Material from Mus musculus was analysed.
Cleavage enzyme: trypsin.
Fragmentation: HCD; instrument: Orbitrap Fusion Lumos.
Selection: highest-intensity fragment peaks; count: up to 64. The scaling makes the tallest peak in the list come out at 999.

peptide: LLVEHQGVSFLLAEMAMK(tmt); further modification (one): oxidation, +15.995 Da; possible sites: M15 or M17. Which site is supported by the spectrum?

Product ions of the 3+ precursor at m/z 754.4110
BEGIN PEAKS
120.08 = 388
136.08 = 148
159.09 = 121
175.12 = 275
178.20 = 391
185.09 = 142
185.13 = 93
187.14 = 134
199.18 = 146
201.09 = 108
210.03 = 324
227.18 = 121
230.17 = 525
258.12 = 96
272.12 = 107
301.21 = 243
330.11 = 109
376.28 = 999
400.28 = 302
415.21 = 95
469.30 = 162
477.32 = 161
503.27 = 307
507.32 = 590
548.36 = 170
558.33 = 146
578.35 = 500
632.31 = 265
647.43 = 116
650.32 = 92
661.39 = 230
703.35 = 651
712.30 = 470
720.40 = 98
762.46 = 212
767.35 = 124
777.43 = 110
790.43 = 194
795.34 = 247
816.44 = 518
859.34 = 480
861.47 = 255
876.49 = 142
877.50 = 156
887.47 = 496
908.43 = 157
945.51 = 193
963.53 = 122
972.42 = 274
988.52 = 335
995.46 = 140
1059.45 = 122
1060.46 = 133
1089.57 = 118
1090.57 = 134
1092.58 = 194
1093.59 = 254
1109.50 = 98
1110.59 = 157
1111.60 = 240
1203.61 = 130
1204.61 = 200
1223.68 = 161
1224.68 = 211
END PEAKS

The signal assigned to y2 at 507.32 and y3 at 578.35 is compatible with M15 and not with M17. The residue carrying it is M15: LLVEHQGVSFLLAEM(ox)AMK(tmt).

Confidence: 99%
Matched peaks: y1 at 376.28, y2 at 507.32, whole tag at 230.17, y3 at 578.35, Imm-F at 120.08, y6-CH4SO at 861.47, b10-H2O isotope at 1093.59, y4-CH4SO at 661.39, b11 isotope at 1224.68, y5-CH4SO at 790.43, b10-H2O at 1092.58, b9-H2O at 945.51, b11 at 1223.68, b10 at 1110.59, b8 isotope at 877.50, a2 at 199.18, b8 at 876.49, b9 at 963.53, b2 at 227.18, b7 at 777.43, b6 at 720.40